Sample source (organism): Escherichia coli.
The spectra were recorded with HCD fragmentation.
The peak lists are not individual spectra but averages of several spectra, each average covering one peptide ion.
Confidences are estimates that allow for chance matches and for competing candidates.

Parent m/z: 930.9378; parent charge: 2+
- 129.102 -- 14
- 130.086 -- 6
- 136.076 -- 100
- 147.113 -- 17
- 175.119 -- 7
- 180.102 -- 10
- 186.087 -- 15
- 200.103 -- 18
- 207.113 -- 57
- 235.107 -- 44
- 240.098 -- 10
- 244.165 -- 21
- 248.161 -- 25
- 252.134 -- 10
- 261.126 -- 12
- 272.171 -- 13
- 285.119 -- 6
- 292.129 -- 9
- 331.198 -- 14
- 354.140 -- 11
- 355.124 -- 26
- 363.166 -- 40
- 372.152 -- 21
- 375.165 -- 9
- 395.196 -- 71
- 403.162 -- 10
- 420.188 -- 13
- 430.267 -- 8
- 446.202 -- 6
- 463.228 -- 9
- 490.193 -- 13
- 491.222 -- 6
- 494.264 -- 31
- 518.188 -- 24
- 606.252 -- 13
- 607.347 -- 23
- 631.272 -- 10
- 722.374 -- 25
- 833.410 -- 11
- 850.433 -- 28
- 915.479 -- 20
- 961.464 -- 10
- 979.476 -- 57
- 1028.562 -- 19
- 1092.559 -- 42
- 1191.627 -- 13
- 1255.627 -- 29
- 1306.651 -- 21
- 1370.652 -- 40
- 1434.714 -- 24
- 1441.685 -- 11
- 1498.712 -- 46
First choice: YAQGADYLEQDLVM[Oxidation]TK
Confidence in the match: 0.99
Theoretical neutral mass: 1859.8611 Da
Backbone bonds with an ion: 14 of 15
Protein: Glycerophosphodiester phosphodiesterase, periplasmic (glpQ, P09394)
Order not fixed by the main ion series: Y1-A2
Ions assigned: {"129.10": "y1-H2O", "130.09": "y1-NH3", "136.08": "imm. Y", "147.11": "y1", "186.09": "int. QG", "200.10": "int. AQ", "207.11": "a2", "235.11": "b2", "248.16": "y2", "331.20": "y3-CH4SO", "363.17": "b3", "372.15": "int. QGAD", "395.20": "y3", "403.16": "b4-NH3", "420.19": "b4", "430.27": "y4-CH4SO", "463.23": "a5", "491.22": "b5", "494.26": "y4", "606.25": "b6", "607.35": "y5", "722.37": "y6", "833.41": "y7-NH3", "850.43": "y7", "915.48": "y8-CH4SO", "961.46": "y8-H2O", "979.48": "y8", "1028.56": "y9-CH4SO", "1092.56": "y9", "1191.63": "y10-CH4SO", "1255.63": "y10", "1306.65": "y11-CH4SO", "1370.65": "y11", "1434.71": "y13-CH4SO", "1441.69": "y12", "1498.71": "y13"}